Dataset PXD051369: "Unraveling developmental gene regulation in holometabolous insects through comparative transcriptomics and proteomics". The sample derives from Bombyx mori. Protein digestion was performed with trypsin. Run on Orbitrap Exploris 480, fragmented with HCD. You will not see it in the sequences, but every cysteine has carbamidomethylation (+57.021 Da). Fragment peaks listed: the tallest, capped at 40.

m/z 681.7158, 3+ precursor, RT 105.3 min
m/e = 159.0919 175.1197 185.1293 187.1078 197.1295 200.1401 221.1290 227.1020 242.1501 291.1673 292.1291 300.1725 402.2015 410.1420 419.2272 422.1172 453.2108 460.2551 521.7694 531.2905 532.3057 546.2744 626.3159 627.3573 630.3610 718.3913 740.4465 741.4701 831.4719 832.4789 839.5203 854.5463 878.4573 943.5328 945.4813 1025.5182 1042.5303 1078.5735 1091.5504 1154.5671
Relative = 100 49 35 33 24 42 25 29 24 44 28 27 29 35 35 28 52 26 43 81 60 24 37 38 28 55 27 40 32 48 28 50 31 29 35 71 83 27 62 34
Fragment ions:
185.1293 → b2
242.1501 → internal VAA
460.2551 → y4
521.7694 → y10++
531.2905 → y5
630.3610 → y6
945.4813 → y9
1025.5182 → y10-NH3
1042.5303 → y10
Call: IALTQLTFLPSNNVAANQK
Estimated confidence: 0.90
Modifications: none
Calculated monoisotopic mass: 2042.1160 Da
Mass error: +4.7 ppm
Matched intensity: 26%
Backbone bonds with an ion: 6 of 18
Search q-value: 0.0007
Organism: Bombyx mori
Order not shown by the fragments: I1-A2, L3-L9, S11-N13, A16-K19